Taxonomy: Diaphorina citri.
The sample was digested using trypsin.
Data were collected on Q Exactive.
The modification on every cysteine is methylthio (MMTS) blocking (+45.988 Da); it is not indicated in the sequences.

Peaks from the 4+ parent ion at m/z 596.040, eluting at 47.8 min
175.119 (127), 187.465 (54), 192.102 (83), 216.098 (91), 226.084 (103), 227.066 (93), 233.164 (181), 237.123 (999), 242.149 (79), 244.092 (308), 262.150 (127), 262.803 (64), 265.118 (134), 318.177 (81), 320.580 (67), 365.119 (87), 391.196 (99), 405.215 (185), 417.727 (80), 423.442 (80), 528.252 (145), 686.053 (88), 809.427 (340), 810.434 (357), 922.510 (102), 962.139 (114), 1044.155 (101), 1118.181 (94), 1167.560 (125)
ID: TYDQLNTELHDELPALHESR
Estimated probability: 0.90
Mods: none
Molecular formula: C102H157N29O37
Theoretical neutral mass: 2380.1295 Da
Matched intensity: 60%
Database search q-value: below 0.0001
Protein: Myc box-dependent-interacting protein 1 (LOC103516683, A0A3Q0J8L9)
Protein positions: 169-188
Species: Diaphorina citri
Neutral mass: 2380.131 Da
Order not shown by the fragments: T1-Y2, D3-E12, P14-L16
Peaks accounted for:
| m/z | ion |
|---|---|
| 237.123 | a(2) |
| 809.427 | y(7) |
| 244.092 | int DQ |
| 405.215 | y(7)^2+ |
| 528.252 | y(4) |
| 265.118 | b(2) |
| 175.119 | y(1) |
| 262.150 | y(2) |
| 922.510 | y(8) |
| 391.196 | y(3) |
| 216.098 | int NT |
| 242.149 | int QL |